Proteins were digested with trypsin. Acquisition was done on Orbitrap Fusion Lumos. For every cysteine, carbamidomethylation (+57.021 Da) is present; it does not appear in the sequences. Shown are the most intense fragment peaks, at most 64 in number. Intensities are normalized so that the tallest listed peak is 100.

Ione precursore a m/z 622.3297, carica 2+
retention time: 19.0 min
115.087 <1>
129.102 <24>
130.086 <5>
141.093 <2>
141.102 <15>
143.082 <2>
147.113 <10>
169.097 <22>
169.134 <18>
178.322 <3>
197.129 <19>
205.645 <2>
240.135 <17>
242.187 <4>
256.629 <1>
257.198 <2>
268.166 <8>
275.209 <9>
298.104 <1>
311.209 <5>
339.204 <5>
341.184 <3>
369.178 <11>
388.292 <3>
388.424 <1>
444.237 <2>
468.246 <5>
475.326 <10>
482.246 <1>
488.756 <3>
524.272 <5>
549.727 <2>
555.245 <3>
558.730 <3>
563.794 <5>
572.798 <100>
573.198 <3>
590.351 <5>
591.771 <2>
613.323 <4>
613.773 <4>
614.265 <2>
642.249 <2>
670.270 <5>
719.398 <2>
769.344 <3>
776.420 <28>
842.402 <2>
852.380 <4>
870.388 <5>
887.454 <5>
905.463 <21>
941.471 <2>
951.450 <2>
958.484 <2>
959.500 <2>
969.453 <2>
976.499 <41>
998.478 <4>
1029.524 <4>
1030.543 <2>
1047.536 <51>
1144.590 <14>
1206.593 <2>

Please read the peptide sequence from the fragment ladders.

At charge 2+, a precursor m/z of 622.3297 gives a neutral mass of 1242.645 Da.

y ladder, read from the C-terminal end, beginning with water plus a proton (19.018):
y1 147.113: +128.095 = K
y2 275.209: +128.096 = K
y3 388.292: +113.083 = L/I
y4 475.326: +87.034 = S
y5 590.351: +115.025 = D
y6 719.398: +129.047 = E
y7 776.420: +57.022 = G
y8 905.463: +129.043 = E
y9 976.499: +71.036 = A
y10 1047.536: +71.037 = A
y11 1144.590: +97.054 = P
From the last y ion up to MH+: 99.06 = V

b ladder from the N-terminus, baseline proton = 1.007:
b2 197.129: +196.122 = perhaps P + V (order unknown)
b3 268.166: +71.037 = A
b4 339.204: +71.038 = A
b5 468.246: +129.042 = E
b? 769.344: +301.098 = perhaps D + W (order unknown)
b? 969.453: +200.109 = perhaps L/I + S, or T + V (order unknown)
Remainder from the last b ion to MH+ minus water: 256.19 = possibly K + K

Match = VPAAEGEDSLKK, mass (calc.) = 1242.646 Da. Note that the steps do not separate L from I.

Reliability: 99%
Peak annotations: int. AA-CO (115.09); y1-H2O (129.10); y1-NH3 (130.09); int. PA-CO (141.10); int. AA (143.08); y1 (147.11); int. PA (169.10); a2 (169.13); b2 (197.13); int. PAA (240.14); int. LK (242.19); y2-H2O (257.20); b3 (268.17); y2 (275.21); a4 (311.21); b4 (339.20); int. PAAE (369.18); y3 (388.29); b5 (468.25); y4 (475.33); y9^2 (488.76); y10^2 (524.27); int. PAAEGE (555.25); y11-H2O^2 (563.79); y11^2 (572.80); y5 (590.35); prec-H2O^2 (613.32); y6 (719.40); b8 (769.34); y7 (776.42); y8-H2O (887.45); y8 (905.46); b10-H2O (951.45); y9-H2O (958.48); b10 (969.45); y9 (976.50); y10-H2O (1029.52); y10 (1047.54); y11 (1144.59)